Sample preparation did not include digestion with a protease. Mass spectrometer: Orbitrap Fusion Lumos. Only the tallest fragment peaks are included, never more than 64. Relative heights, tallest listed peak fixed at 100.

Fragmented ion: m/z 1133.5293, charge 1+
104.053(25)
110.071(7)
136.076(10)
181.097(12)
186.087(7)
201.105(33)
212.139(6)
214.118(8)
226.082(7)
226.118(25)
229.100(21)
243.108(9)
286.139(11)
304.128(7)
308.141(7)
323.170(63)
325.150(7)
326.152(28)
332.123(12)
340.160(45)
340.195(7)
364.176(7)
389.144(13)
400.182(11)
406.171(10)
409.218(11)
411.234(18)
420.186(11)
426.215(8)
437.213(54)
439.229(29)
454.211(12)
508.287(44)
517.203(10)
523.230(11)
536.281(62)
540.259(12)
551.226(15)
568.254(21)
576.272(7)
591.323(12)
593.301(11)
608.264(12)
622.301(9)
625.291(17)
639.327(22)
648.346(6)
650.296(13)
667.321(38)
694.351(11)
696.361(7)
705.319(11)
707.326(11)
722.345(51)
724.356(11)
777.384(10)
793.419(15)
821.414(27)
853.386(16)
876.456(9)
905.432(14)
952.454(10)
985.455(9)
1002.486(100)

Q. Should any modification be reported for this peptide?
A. No modification to report.

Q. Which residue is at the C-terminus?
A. The residue is tyrosine (Y).

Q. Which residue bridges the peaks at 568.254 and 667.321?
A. Measured gap 99.067 versus residue mass 99.068: a match to valine (V).

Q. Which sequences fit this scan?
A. MPPQNVGEVY
Posterior probability: 0.99
Lower-ranked matches: none

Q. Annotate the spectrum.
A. 1002.486 is y9; 323.170 is PPQ internal; 536.281 is PPQNV internal; 437.213 is PPQN internal; 340.160 is PQN internal; 667.321 is b6; 201.105 is a2; 439.229 is PQNV internal; 326.152 is b3; 104.053 is imm(M); 639.327 is a6; 568.254 is b5; 229.100 is b2; 625.291 is PQNVGE internal; 853.386 is b8; 551.226 is b5-NH3; 905.432 is y8; 650.296 is b6-NH3; 454.211 is b4; 540.259 is a5; 593.301 is PPQNVG internal; 400.182 is NVGE internal; 286.139 is VGE internal; 952.454 is b9; 136.076 is imm(Y); 985.455 is y9-NH3; 426.215 is a4

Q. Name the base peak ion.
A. m/z 1002.486 represents y9, namely the last 9 residues (PPQNVGEVY), charge 1+.